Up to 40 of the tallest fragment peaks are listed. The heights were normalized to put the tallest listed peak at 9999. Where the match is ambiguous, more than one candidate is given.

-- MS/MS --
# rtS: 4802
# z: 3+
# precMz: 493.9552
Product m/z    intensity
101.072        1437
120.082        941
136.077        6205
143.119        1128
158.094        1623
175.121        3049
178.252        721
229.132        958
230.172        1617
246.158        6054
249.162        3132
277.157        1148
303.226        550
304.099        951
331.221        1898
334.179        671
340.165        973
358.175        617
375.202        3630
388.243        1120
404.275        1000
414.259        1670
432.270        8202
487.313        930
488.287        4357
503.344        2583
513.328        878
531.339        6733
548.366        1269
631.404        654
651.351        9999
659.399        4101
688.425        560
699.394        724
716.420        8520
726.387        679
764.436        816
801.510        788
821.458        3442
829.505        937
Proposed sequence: (tmt)-TTVQGIYIEAR - 0.99
Modifications: a TMT 6/10/11-plex tag on the N-terminus; Chemical formula: C63[13C]4H111N16[15N]O20; Calculated mass: 1478.8296 Da; Backbone bonds with an ion: 10 of 10; From protein: UPF0251 protein Dhaf_1981 (Dhaf_1981, B8FRA6); Residues: 64-74; Taxon: Desulfitobacterium hafniense
Fragment ions:
175.121 y1
246.158 y2
375.202 y3
488.287 y4
651.351 y5
764.436 y6
821.458 y7
331.221 b1
432.270 b2
531.339 b3
659.399 b4
716.420 b5
829.505 b6
158.094 y1-NH3
229.132 y2-NH3
358.175 y3-NH3
414.259 b2-H2O
513.328 b3-H2O
699.394 b5-NH3
303.226 a1
404.275 a2
503.344 a3
631.404 a4
688.425 a5
801.510 a6
249.162 int. IY-CO
277.157 int. IY
334.179 int. GIY
101.072 imm Q
136.077 imm Y
230.172 tag ion

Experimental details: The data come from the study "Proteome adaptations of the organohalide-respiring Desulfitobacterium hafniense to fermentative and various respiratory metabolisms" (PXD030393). Taxonomy: Desulfitobacterium hafniense DCB-2. Sample details: strain: DCB-2; material: cells; extract: OFF-Gel peptide fraction; fraction: 04. Protein digestion was performed with trypsin. How were the spectra acquired? On Orbitrap Fusion Lumos, using HCD.